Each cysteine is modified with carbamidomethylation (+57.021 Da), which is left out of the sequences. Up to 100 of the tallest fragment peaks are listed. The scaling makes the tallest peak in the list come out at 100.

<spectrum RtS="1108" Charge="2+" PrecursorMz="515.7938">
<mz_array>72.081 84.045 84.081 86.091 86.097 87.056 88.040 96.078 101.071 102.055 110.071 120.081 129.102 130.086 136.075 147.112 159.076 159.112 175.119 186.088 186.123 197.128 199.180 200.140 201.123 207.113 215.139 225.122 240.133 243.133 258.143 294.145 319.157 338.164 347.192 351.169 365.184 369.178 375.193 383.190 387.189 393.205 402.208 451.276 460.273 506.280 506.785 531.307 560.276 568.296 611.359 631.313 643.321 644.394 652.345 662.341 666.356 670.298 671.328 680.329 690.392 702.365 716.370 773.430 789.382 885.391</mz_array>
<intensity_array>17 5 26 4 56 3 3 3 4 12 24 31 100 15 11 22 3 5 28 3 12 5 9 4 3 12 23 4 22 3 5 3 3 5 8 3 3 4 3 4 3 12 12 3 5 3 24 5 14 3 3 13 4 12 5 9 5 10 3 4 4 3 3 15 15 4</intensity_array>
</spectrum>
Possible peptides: {"EKEIAIAEK": "very strong"}
PTMs: none | Chemical formula: C45H79N11O16 | Precursor error: +2.3 ppm | Explained intensity: 48% | Cleavages seen: 7 of 8 | Neutral mass: 1029.573 Da | Residues whose order the peaks leave open: A7-E8
Matched peaks: 129.102 y1-H2O, 86.097 L/I immonium, 84.081 K-NH3 immonium, 506.785 prec-H2O^2, 147.112 y1, 240.133 b2-H2O, 130.086 y1-NH3, 773.430 y7, 644.394 y6, 102.055 a1, 347.192 y3, 531.307 y5, 84.045 E-H2O immonium, 258.143 b2, 460.273 y4, 369.178 b3-H2O, 387.189 b3, 451.276 y8^2

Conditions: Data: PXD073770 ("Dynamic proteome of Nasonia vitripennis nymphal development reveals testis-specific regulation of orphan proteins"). Taxon: Nasonia vitripennis. Digested with trypsin. Instrument | Q Exactive HF.